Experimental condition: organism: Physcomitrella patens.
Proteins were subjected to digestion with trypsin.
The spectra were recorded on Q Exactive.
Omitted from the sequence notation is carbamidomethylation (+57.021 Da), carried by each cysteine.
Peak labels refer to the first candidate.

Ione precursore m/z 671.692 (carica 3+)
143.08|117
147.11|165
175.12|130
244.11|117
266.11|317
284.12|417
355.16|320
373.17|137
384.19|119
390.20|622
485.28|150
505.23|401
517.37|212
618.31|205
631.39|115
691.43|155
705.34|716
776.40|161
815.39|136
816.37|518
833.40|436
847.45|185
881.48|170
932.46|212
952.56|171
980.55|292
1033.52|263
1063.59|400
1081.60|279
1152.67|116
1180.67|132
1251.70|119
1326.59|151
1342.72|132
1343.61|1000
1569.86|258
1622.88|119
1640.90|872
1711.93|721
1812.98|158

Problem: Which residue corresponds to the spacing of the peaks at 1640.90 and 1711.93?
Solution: Measured gap 71.03 versus residue mass 71.04: a match to alanine (A).

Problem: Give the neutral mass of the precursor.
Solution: Taking the proton mass 1.00728 off the m/z and then multiplying by 3 gives 2012.054 Da.

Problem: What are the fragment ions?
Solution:
143.08 → internal-AA
147.11 → y1
244.11 → y5-H2O^2
284.12 → b3-H2O
355.16 → b4-H2O
373.17 → b4
390.20 → y4
505.23 → y5
618.31 → y6
705.34 → y7
815.39 → y8-H2O
816.37 → y8-NH3
833.40 → y8
881.48 → b9
932.46 → y9
952.56 → a10
980.55 → b10
1033.52 → y10
1063.59 → b11-H2O
1081.60 → b11
1152.67 → a12
1180.67 → b12
1342.72 → y13
1569.86 → y15
1622.88 → y16-H2O
1640.90 → y16
1711.93 → y17
1812.98 → y18

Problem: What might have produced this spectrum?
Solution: [Acetyl]-ASTAAARPLVTVQSIDGGEK
P(correct): 99%

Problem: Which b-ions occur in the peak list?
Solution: b4, b9, b10, b11 and b12.